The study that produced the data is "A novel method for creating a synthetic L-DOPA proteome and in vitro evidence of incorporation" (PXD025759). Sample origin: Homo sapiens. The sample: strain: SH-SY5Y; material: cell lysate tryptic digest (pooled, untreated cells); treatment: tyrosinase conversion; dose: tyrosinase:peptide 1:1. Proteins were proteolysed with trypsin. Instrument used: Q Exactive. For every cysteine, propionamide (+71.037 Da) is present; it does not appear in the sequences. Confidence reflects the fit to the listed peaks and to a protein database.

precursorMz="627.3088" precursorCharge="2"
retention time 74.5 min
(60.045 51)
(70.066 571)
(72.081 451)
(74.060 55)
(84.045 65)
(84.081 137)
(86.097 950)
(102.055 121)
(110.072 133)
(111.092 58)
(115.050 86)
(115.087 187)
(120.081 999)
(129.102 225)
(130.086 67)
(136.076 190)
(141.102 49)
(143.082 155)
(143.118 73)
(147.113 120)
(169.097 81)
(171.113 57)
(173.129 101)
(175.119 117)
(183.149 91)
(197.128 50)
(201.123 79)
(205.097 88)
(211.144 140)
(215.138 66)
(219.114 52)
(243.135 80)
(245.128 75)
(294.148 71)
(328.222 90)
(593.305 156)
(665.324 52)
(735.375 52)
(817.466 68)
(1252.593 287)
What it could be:
1. AAFGLELEEM[Oxidation]K (prob. 0.90)
Calculated mass: 1252.6009 Da; Error: +1.7 ppm; Intensity explained: 48%; Bond coverage: 4 of 10; Protein match: Retrotransposon-like protein 1 (RTL1, A6NKG5); Residues: 688-698; Measured neutral mass: 1252.603 Da; Order taken from the database: F3-E6, L7-E9
Assigned peaks: 84.045 immonium E-H2O; 84.081 immonium K-NH3; 86.097 immonium L/I; 102.055 immonium E; 115.087 a2+; 120.081 immonium F; 129.102 y1-H2O+; 130.086 y1-NH3+; 143.082 b2+; 147.113 y1+; 294.148 y2+; 665.324 y5+